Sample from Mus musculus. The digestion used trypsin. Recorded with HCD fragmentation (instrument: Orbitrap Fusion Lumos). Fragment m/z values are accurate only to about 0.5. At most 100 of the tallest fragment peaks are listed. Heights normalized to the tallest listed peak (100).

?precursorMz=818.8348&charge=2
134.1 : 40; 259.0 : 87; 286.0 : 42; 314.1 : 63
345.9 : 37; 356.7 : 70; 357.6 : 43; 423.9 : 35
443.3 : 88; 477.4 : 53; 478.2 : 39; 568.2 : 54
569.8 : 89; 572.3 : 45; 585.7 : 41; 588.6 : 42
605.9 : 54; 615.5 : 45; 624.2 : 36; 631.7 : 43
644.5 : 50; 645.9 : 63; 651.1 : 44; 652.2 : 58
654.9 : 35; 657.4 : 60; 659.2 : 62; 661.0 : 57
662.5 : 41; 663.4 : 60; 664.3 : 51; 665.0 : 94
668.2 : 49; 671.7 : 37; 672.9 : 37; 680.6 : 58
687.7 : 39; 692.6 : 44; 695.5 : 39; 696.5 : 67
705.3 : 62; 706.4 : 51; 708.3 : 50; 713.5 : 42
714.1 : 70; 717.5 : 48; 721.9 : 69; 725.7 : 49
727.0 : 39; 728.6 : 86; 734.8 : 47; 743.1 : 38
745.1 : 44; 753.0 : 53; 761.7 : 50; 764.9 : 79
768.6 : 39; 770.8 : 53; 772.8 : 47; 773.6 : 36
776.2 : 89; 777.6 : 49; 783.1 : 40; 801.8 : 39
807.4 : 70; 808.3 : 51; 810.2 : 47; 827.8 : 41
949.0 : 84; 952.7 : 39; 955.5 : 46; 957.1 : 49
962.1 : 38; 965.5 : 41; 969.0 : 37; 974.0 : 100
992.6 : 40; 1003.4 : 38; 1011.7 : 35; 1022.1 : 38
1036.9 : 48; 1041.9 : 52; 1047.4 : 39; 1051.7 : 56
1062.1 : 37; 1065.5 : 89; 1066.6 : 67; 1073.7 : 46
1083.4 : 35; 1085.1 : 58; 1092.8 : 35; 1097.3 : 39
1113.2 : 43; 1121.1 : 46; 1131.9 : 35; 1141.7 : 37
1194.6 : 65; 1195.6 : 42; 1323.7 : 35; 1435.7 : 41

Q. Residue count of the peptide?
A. Number of residues: 16.

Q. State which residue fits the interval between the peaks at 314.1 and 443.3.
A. A difference of 129.2 is observed; it matches glutamate (E), residue mass 129.0.

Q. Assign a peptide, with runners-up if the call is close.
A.
1. SPEEEEEGSGEGASSR	very high, 98%

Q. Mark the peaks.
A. b3 = 314.1 | b4 = 443.3 | y5 = 477.4 | b5 = 572.3 | y13^2+ = 662.5 | y7 = 663.4 | y14^2+ = 727.0 | y9 = 807.4 | precursor-18^2+ = 810.2 | y11 = 1065.5 | y11 M+1 = 1066.6 | y12 = 1194.6 | y12 M+1 = 1195.6 | y13 = 1323.7

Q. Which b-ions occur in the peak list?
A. b3, b4 and b5.